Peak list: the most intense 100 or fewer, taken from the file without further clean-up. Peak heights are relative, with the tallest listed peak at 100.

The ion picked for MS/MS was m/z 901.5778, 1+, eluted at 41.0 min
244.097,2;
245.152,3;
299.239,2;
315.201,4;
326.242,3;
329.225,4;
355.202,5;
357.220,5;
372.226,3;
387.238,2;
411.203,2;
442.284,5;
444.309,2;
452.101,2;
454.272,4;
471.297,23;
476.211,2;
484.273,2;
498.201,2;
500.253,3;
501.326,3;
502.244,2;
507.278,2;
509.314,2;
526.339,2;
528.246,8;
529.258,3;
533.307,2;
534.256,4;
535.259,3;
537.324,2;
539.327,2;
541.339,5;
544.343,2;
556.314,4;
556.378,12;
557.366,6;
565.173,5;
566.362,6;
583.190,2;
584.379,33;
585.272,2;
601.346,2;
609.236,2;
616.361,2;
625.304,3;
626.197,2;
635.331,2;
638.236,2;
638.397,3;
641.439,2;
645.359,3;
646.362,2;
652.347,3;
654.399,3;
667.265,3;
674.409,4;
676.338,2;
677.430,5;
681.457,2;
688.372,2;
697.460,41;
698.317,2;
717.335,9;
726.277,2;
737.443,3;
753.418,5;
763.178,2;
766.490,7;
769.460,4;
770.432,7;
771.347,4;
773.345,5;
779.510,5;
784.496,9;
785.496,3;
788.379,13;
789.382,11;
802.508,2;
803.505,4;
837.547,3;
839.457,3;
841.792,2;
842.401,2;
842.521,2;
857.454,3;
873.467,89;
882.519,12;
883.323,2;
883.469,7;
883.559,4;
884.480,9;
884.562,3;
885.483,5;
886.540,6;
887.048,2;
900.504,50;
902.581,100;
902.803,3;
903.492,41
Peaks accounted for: 674.409: y7+ | 315.201: b3+ +KVS | 372.226: b4+ +G | 471.297: b5+ +V | 584.379: b6+ +I | 697.460: b7+ +L | 784.496: b8+ +S | 355.202: b4-NH3+ | 454.272: b5-NH3+ | 566.362: b6-H2O+ | 766.490: b8-H2O+ | 556.378: a6+ | 883.559: precursor-H2O+ | 326.242: internal VIL | 357.220: internal SGVI | 785.496: b8+ iso1 | 884.562: precursor-H2O+ iso1
Proposed peptides: {"KVSGVILSV": "very strong, 99%"}
Chemical formula: C41H76N10O12; Precursor mass error: +6.8 ppm; Share of listed intensity explained: 23%; Bonds covered: 7 of 8; From protein: H(+)/Cl(-) exchange transporter 7 (CLCN7, P51798); Residues: 230-238; Organism: Homo sapiens; Precursor neutral mass: 900.571 Da

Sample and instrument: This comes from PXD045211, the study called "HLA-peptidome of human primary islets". Organism of origin: Homo sapiens. Experimental condition: material: pancreatic islets; clinical group: non-diabetic donor; treatment: none (untreated); extract: HLA class I-bound peptides (W6/32 immunoprecipitation). Protease treatment was omitted before the peptides were measured. Instrument | timsTOF SCP.